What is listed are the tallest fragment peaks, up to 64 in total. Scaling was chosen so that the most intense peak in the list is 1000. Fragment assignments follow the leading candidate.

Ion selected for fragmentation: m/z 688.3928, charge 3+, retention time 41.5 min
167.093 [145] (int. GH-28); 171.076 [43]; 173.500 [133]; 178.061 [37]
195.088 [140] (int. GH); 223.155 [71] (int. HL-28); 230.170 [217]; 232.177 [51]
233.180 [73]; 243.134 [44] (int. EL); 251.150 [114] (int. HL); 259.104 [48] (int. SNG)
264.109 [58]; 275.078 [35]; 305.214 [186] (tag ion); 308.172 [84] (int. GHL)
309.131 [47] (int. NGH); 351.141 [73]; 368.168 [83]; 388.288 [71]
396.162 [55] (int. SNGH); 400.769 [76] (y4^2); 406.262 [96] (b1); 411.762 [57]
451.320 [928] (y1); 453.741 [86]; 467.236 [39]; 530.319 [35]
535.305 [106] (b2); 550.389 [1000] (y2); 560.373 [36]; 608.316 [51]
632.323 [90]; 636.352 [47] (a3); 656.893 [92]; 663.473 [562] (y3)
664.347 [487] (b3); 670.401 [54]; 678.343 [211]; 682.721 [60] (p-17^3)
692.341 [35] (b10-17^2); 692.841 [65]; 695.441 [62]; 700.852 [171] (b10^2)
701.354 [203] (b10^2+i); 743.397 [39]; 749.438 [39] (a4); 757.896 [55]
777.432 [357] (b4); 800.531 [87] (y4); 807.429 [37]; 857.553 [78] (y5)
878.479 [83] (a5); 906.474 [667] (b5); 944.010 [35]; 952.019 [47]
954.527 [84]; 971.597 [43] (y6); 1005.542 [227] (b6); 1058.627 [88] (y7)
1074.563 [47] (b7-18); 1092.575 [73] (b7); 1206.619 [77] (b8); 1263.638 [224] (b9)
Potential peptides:
#1 (tmtpro)-TEELEVSNGHLVK(tmtpro) (high, 99%)
Formula: C78[13C]14H153N19[15N]4O29
Share of listed intensity explained: 77%
Bonds covered: 12 of 12
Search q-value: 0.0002
Order not fixed by the main ion series: none

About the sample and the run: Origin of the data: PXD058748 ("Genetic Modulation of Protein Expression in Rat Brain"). Source species: Rattus norvegicus. Recorded for this sample: material: whole brain. The proteins had been digested by trypsin. Which instrument and fragmentation? Orbitrap Fusion and HCD.